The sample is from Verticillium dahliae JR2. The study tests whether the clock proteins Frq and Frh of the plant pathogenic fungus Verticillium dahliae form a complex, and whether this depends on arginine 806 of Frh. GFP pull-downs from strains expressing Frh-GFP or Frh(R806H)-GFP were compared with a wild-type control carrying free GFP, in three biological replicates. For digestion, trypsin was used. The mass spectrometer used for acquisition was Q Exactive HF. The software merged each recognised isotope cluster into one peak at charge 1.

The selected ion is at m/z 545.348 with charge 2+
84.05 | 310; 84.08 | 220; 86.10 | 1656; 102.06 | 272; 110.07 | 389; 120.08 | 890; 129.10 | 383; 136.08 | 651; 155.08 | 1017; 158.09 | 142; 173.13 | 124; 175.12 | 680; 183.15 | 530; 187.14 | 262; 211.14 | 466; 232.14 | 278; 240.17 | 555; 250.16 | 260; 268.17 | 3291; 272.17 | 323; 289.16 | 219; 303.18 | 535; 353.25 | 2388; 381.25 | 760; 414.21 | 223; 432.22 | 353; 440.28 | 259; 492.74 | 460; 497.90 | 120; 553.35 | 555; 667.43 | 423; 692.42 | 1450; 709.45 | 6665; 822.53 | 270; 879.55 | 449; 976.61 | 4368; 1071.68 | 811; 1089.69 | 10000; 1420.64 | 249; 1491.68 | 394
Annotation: 1089.69 = prec; 709.45 = y6; 976.61 = y9; 268.17 = b3; 353.25 = a4; 86.10 = imm. L/I; 692.42 = y6-17; 155.08 = internal-PG; 381.25 = b4; 175.12 = y1; 240.17 = a3; 183.15 = a2; 211.14 = b2; 879.55 = y8; 272.17 = y2; 822.53 = y7; 250.16 = b3-18; 440.28 = y8^2; 158.09 = y1-17
Likeliest peptide: LPGIPALRPR
Estimated probability: 99%
Molecular formula: C50H88N16O11 | Explained intensity: 81% | Bond coverage: 6 of 9 | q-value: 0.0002